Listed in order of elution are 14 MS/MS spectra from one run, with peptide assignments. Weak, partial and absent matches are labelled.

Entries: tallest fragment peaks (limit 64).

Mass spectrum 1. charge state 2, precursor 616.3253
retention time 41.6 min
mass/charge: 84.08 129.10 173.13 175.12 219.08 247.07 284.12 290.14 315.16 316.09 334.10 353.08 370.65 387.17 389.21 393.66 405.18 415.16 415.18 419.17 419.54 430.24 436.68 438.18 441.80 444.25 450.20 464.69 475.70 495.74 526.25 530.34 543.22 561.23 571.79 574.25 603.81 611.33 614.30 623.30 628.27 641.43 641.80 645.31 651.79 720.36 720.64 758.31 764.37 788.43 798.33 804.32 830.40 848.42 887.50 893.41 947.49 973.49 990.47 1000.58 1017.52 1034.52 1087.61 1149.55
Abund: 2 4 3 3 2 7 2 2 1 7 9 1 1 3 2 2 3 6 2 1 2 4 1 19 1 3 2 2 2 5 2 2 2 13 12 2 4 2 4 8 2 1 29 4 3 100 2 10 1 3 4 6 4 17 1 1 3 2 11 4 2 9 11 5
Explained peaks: y1 175.12, y2 290.14, y3 389.21, y8++ 495.74, y6 764.37, y7 893.41, y8 990.47
Likeliest peptide: KLPENNFVDR, 90%
Explained intensity: 7% | Cleavages seen: 6 of 9 | Observed mass: 1230.636 Da

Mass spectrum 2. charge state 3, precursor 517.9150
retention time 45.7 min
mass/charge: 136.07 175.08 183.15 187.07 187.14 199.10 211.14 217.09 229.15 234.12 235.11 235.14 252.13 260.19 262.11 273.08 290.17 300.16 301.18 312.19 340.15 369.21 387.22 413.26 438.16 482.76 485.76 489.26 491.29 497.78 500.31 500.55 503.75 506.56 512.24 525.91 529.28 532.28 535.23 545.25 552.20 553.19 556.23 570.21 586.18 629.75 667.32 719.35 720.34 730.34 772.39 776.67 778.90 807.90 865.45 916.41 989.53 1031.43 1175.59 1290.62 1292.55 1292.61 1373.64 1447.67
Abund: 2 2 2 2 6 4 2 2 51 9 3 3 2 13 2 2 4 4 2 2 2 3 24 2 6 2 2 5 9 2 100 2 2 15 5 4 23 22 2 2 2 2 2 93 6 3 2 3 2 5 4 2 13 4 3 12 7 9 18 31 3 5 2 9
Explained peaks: a2 234.12, y2 260.19, b2 262.11, prec-NH3+++ 512.24, y12++ 719.35, y6-NH3 772.39, y8 989.53, b9-NH3 1031.43, y10 1175.59, y11 1290.62, b11 1292.55
Likeliest peptide: NFDGESIREEDLK, 90%
Explained intensity: 17% | Cleavages seen: 5 of 12 | Observed mass: 1550.723 Da

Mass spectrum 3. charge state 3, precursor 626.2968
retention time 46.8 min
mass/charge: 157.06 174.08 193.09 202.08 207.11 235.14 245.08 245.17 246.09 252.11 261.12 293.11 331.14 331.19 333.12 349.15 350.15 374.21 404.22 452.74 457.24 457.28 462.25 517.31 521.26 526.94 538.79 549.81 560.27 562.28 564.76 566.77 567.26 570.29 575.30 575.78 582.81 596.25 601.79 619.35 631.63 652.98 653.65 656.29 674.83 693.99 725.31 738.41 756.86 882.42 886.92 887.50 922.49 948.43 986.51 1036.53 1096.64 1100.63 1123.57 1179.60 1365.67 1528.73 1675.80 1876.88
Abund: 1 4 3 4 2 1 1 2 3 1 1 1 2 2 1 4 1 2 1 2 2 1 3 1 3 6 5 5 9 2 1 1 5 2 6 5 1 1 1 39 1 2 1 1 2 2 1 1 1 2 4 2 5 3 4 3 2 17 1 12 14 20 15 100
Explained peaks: b3-H2O 331.14, b3 349.15, y9++ 562.28, y5-NH3 570.29, b10++ 596.25, y12-NH3++ 674.83, y8 986.51, y9 1123.57, y12 1365.67, y13 1528.73, y14 1675.80, prec 1876.88
Likeliest peptide: NSFYGANHNWVQQSPK, 90%
Explained intensity: 47% | Cleavages seen: 6 of 15 | Observed mass: 1875.869 Da

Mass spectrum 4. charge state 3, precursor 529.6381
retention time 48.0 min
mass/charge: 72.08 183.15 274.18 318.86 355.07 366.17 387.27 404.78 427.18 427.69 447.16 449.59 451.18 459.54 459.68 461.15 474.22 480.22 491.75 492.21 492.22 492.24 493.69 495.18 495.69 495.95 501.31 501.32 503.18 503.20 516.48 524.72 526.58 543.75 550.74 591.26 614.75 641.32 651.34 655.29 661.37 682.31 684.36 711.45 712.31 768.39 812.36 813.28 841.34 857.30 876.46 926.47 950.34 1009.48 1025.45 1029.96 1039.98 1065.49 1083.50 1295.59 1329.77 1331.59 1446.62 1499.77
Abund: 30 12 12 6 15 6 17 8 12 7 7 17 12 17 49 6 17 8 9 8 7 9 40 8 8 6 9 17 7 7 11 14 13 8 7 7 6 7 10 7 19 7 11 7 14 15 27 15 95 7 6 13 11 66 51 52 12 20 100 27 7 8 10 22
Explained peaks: y4 501.32, y6 711.45, b9 876.46, y12 1329.77
Likeliest peptide: TGVDIHGPVPLPTKR, 60%; else other, 40%
Observed mass: 1585.892 Da

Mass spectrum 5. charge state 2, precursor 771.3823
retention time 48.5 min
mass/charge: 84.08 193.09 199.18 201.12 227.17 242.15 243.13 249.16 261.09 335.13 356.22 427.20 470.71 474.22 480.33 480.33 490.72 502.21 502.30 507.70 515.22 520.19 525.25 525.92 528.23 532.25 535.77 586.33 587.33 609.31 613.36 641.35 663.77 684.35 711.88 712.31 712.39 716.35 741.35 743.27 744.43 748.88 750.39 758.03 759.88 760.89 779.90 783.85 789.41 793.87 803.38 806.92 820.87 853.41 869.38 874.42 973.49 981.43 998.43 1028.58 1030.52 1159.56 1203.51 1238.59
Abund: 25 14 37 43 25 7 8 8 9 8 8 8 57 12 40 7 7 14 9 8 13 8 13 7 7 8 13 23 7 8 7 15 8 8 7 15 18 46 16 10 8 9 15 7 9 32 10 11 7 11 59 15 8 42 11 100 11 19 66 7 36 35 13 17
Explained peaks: b3 335.13, y7++ 427.20, y4 528.23, y7 853.41
Likeliest peptide: GNYILQPDIHEDK, 90%
Explained intensity: 5% | Cleavages seen: 3 of 12 | Observed mass: 1540.750 Da

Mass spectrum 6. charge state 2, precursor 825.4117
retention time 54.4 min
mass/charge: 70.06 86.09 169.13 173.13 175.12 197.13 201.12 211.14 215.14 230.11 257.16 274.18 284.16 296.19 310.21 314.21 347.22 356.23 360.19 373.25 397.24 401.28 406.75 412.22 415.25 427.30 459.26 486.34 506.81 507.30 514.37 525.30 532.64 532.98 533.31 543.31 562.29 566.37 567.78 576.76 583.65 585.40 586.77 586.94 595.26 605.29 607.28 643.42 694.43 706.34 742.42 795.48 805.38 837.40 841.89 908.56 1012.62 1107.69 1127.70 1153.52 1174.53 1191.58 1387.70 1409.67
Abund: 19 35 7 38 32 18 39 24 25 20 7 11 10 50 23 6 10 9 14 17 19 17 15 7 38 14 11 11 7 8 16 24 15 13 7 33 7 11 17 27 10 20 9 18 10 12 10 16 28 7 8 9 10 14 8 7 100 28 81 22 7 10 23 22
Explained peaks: y1 175.12, b3 360.19, b4 459.26, y10-NH3 1174.53, y10 1191.58, y12 1387.70
Likeliest peptide: VYPVPYEVDQDVAR, 90%
Explained intensity: 8% | Cleavages seen: 4 of 13 | Observed mass: 1648.809 Da

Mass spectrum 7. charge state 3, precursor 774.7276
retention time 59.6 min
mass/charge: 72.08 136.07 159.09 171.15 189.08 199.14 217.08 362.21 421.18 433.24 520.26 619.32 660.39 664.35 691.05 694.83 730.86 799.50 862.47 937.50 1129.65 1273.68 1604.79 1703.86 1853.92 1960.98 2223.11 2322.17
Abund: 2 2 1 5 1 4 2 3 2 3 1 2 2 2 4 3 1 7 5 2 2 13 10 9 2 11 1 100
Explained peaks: imm Y 136.07, imm W 159.09, a2 171.15, b2 199.14, b3 362.21, internal-YAW 421.18, b4 433.24, internal-VYAW 520.26, b5 619.32, b13++ 730.86, y7 862.47, y11 1273.68, y14 1604.79, y15 1703.86, y17 1960.98, y19 2223.11, prec 2322.17
Likeliest peptide: VVYAWVSEDPGKEPDYQVIK, 90%
Explained intensity: 86% | Cleavages seen: 8 of 19 | Observed mass: 2321.161 Da

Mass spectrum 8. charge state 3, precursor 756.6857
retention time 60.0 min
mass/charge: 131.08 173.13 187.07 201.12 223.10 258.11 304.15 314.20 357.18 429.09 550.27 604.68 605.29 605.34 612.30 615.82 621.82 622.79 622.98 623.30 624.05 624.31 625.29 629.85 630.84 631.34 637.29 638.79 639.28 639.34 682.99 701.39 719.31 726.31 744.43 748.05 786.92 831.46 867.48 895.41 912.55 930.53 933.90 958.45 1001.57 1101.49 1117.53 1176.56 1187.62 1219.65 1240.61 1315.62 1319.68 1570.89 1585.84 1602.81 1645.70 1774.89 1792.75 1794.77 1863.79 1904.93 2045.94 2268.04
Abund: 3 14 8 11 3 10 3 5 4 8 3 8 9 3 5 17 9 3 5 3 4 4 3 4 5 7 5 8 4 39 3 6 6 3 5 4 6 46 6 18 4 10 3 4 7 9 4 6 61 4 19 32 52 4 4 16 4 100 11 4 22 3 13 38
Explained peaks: y2 223.10, y6-H2O 605.34, b15 1645.70, b19 2045.94, prec 2268.04
Likeliest peptide: KEEKPEANEEDAM[Oxidation]AGLSSLFG, 60%; else other, 40%
Observed mass: 2267.035 Da

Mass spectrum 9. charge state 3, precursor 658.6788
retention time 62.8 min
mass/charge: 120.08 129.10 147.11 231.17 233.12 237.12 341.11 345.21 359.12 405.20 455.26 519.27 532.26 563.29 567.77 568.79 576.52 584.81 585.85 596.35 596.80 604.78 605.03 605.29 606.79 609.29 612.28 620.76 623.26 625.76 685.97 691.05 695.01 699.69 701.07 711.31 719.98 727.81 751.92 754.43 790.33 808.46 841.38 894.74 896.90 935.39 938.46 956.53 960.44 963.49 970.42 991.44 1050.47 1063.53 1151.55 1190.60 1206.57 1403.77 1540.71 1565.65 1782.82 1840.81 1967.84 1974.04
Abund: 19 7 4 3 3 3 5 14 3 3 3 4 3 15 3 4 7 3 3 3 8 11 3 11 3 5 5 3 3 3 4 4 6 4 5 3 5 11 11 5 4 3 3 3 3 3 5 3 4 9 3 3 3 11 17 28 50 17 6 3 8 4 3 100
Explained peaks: b3-H2O 341.11, b3 359.12, y8++ 532.26, y12++ 751.92, y13++ 808.46, y8 1063.53, y11 1403.77, prec 1974.04
Likeliest peptide: ENDLVIVKPWQFQTEK, 90%
Explained intensity: 29% | Cleavages seen: 4 of 15 | Observed mass: 1973.015 Da

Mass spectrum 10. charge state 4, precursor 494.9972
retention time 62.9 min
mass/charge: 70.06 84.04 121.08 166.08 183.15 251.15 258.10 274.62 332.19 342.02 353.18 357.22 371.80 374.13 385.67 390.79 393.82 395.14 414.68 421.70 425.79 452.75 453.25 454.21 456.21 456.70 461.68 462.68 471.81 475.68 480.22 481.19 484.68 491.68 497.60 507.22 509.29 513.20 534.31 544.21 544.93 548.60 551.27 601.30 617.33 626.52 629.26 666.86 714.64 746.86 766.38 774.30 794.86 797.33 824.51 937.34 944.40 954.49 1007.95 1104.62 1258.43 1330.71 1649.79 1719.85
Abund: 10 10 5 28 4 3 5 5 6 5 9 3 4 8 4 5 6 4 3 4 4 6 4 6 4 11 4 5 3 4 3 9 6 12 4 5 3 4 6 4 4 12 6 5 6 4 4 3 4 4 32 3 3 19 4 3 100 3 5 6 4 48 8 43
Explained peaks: y8++ 452.75, y9++ 509.29, y4 534.31, y11++ 617.33, b6-H2O 629.26, y14-NH3++ 766.38, y10 1104.62, y12 1330.71
Likeliest peptide: EGIESMPESLGEAIHHLK, 90%
Explained intensity: 19% | Cleavages seen: 6 of 17 | Observed mass: 1975.960 Da

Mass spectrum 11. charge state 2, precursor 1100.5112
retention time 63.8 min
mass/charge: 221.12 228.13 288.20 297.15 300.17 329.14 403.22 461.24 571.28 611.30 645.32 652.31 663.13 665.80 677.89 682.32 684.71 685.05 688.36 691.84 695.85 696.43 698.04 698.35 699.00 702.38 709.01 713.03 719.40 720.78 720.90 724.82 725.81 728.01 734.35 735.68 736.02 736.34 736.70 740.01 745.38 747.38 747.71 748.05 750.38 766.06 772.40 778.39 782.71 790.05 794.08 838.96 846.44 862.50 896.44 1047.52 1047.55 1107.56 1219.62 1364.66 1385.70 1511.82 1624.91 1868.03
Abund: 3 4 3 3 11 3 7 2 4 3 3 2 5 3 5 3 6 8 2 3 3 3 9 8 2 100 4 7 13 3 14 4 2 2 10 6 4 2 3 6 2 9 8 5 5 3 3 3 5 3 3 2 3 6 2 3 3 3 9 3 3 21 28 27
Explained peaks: y2 288.20, y6 750.38, y11 1219.62
Likeliest peptide: ESAGSFSDSLPIDSGNFNSLR, 60%; else other, 40%
Observed mass: 2199.008 Da

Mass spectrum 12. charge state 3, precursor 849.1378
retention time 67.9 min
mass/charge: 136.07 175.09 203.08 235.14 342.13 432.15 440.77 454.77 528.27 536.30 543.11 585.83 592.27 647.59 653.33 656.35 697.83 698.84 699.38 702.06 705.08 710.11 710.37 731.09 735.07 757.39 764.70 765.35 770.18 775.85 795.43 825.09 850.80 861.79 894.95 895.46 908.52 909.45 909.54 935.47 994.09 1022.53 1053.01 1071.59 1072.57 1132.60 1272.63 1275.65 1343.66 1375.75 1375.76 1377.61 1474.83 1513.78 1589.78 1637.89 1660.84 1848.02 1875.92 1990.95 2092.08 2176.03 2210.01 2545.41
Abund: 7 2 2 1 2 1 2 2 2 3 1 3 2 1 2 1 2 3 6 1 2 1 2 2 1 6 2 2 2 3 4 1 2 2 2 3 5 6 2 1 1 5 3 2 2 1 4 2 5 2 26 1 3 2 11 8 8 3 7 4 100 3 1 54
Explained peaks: imm Y 136.07, b8++ 454.77, b4 528.27, b9++ 536.30, b10++ 585.83, b7 795.43, b8 908.52, b9 1071.59, y12 1375.75, y13 1474.83, y14 1637.89, y16 1848.02, prec 2545.41
Likeliest peptide: IREELGPIYVPDEIHIVNTLPK, 90%
Explained intensity: 27% | Cleavages seen: 6 of 21 | Observed mass: 2544.392 Da

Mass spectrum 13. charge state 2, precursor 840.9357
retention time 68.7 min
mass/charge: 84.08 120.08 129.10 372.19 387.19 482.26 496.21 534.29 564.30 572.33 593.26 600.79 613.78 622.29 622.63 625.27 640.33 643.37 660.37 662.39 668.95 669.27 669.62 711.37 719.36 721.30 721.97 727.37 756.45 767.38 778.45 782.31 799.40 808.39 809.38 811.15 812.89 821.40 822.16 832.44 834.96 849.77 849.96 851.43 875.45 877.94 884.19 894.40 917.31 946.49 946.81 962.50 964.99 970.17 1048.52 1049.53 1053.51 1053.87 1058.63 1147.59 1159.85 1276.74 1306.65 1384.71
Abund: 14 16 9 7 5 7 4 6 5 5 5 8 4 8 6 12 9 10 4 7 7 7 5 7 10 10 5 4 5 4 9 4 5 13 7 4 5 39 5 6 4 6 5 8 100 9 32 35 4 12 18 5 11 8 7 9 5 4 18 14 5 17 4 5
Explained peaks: b5 534.29, y7 719.36, y8 832.44, y10 1048.52, y10 13C 1049.53, y11 1147.59
Likeliest peptide: GISYIVSELSADGELK, 90%
Explained intensity: 8% | Cleavages seen: 4 of 15 | Observed mass: 1679.857 Da

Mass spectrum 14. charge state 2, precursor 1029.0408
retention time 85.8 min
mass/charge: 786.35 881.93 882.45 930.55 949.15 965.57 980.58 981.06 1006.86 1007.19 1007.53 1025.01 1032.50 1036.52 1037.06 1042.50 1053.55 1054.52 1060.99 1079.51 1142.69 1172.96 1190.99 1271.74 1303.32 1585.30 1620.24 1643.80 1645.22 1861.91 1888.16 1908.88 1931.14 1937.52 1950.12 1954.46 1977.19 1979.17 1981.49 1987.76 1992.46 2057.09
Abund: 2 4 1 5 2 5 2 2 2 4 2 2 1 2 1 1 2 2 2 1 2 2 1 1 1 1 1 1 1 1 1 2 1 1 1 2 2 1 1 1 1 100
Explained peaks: b7 786.35, y8 930.55, y10 1142.69, y11 1271.74, prec 2057.09
Likeliest peptide: EADIDELEIVPDFAVLIR, 60%; else other, 40%
Observed mass: 2056.067 Da

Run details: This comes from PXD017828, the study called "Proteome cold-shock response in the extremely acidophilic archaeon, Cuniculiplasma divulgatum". The biological material was derived from Cuniculiplasma divulgatum. Sample details: strain: S5 (JCM 30642T); material: cells; medium: modified DSMZ medium 88. Digestion protease: trypsin.